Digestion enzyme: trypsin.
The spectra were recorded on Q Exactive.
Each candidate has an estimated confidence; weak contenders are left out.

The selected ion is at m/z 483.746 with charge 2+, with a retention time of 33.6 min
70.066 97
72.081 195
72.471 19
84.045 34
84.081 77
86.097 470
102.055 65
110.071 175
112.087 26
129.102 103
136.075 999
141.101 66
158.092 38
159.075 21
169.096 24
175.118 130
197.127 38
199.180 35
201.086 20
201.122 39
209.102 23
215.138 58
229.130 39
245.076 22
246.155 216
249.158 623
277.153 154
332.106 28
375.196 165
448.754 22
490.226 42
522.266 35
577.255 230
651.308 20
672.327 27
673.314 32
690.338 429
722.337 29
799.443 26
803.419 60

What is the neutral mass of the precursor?
Computed: 965.477 Da. Method: (m/z − 1.00728) × 2.

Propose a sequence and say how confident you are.
YLLSDEAR [99%]

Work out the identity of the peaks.
175.118 (y(1)) | 246.155 (y(2)) | 375.196 (y(3)) | 490.226 (y(4)) | 577.255 (y(5)) | 690.338 (y(6)) | 803.419 (y(7)) | 277.153 (b(2)) | 158.092 (y(1)-NH3) | 229.130 (y(2)-NH3) | 672.327 (y(6)-H2O) | 673.314 (y(6)-NH3) | 249.158 (a(2)) | 201.086 (int EA) | 201.122 (int LS) | 245.076 (int DE) | 332.106 (int SDE) | 84.045 (immonium E-H2O) | 86.097 (immonium L/I) | 102.055 (immonium E) | 112.087 (immonium R-NH3) | 136.075 (immonium Y)

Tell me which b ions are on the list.
b2.

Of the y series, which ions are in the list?
y1, y2, y3, y4, y5, y6 and y7.

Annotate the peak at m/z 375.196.
The ion y(3) gives the peak at m/z 375.196; it corresponds to the last 3 residues (EAR), charge 1+.